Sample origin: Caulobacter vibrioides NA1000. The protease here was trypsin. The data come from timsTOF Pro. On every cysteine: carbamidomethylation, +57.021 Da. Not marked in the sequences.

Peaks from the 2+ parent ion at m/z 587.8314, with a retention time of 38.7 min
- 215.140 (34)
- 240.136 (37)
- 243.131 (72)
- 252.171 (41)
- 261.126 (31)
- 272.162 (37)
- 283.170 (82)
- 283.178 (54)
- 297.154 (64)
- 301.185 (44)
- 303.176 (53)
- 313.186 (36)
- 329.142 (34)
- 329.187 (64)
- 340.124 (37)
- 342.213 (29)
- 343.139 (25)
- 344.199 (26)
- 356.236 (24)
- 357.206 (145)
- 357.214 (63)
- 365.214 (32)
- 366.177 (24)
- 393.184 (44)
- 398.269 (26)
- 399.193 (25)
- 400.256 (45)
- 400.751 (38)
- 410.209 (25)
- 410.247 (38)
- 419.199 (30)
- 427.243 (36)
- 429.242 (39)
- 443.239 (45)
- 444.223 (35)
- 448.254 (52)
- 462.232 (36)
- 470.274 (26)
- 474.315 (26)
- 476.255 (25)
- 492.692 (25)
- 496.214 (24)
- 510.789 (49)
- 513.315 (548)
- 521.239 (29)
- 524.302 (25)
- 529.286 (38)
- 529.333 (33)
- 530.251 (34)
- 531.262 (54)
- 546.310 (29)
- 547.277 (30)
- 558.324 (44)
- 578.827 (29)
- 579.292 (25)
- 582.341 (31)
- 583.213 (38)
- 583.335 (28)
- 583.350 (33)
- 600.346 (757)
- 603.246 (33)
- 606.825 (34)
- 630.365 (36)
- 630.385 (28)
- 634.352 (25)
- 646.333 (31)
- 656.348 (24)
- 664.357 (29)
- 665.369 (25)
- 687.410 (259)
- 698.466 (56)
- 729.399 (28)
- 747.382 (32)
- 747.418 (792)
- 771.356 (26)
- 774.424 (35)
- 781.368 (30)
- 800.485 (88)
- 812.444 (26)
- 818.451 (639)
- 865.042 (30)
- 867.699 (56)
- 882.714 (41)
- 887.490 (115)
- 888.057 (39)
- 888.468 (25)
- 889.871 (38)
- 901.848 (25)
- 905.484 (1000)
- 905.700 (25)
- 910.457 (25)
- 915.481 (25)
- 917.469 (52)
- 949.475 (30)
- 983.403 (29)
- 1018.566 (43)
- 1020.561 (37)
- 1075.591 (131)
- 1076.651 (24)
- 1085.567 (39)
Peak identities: 303.18 (y3 +AGR); 513.32 (y5 +PL); 600.35 (y6 +S); 747.42 (y7 +F); 818.45 (y8 +A); 905.48 (y9 +S); 1018.57 (y10 +L); 1075.59 (y11 +G); 357.21 (b4); 582.34 (y6-H2O); 729.40 (y7-H2O); 888.47 (y9-NH3); 252.17 (b3-H2O); 578.83 (precursor-H2O²⁺); 272.16 (int(LSA))
What it could be:
- VGLSAFSPLAGR [99%]
Mods: none
Error: -2.0 ppm
Matched intensity: 55%
Cleavages seen: 8 of 11
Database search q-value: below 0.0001
Taxon: Caulobacter vibrioides
Measured neutral mass: 1173.648 Da
Stretches of unproven order: P8-L9, A10-R12